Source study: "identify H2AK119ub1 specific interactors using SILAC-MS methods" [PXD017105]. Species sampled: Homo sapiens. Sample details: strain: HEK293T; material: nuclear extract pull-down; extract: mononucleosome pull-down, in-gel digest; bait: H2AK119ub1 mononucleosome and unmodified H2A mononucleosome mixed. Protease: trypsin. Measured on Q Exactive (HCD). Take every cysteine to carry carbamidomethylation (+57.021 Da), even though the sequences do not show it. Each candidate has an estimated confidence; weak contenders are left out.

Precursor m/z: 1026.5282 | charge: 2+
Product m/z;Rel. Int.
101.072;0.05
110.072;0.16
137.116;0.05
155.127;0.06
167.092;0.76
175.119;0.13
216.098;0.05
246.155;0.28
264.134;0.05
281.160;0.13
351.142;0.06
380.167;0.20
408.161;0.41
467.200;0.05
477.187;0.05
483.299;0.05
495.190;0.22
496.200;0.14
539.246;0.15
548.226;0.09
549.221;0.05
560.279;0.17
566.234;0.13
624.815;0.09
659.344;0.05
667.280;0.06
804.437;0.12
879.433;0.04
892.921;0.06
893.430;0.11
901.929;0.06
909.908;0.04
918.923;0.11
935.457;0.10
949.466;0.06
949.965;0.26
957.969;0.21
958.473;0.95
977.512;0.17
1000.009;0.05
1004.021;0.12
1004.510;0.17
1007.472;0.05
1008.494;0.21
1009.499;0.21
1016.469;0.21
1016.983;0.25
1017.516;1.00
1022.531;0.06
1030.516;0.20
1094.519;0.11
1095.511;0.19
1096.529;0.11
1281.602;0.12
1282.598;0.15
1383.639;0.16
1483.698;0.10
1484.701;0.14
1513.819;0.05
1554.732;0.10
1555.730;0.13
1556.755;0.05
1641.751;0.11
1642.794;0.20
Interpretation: NR(+10.01)EELGFR(+10.01)PEYSASQLK(+8.01) [80%]; something unlisted [20%]
Observed mass: 2051.042 Da
Peak identities: 155.127 (y1+), 483.299 (y4+), 804.437 (y7+), 1030.516 (y9+), 1513.819 (y13+), 281.160 (b2+), 539.246 (b4+), 1022.531 (b8+), 624.815 (b10++), 892.921 (b15++), 949.466 (b16++), 137.116 (y1-H2O+), 264.134 (b2-NH3+), 1004.510 (b8-H2O+), 1017.516 (p-H2O++), 101.072 (Imm-Q), 893.430 (b15++ isotope)